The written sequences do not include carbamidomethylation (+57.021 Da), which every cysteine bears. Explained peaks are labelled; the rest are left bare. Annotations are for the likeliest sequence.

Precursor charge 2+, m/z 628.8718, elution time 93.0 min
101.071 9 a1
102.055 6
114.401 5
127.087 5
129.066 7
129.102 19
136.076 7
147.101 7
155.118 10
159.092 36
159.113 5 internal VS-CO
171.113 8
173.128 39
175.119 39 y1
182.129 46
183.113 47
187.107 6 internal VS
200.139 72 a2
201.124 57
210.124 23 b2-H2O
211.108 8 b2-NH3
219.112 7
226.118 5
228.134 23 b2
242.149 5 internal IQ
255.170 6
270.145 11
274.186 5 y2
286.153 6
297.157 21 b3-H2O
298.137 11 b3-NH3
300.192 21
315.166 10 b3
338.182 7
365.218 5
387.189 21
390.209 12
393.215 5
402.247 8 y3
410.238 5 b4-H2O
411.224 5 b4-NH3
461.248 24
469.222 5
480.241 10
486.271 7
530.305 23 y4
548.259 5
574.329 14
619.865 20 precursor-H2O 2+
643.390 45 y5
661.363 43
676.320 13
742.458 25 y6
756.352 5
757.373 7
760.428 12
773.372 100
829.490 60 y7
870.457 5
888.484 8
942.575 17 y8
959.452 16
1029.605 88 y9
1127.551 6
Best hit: QVSLSVIQQVR (99%)
Mods: none | Calculated mass: 1255.7248 Da | Mass error: +3.3 ppm | Backbone bonds with an ion: 9 of 10 | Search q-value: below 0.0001 | Protein match: Uncharacterized protein (CHLRE_01g017650v5, A0A2K3E5X9) | Position in protein: 72-82 | Protein's organism: Chlamydomonas reinhardtii | Precursor neutral mass: 1255.729 Da
Probable second peptide in the scan: SLVWPGAVCGGR (2+, m/z 629.82): 201.124 = b2, 300.192 = b3, 486.271 = b4, 548.259 = y5, 676.320 = y7, 773.372 = y8, 959.452 = y9

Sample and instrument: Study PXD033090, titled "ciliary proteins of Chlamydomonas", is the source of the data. Derived from Chlamydomonas reinhardtii. Conditions of this sample: strain: 21gr (CC-1690, mt+); genotype: wild type; material: cilia. Proteolytic enzyme: trypsin. The spectra come from Q Exactive HF, and fragmentation was by HCD.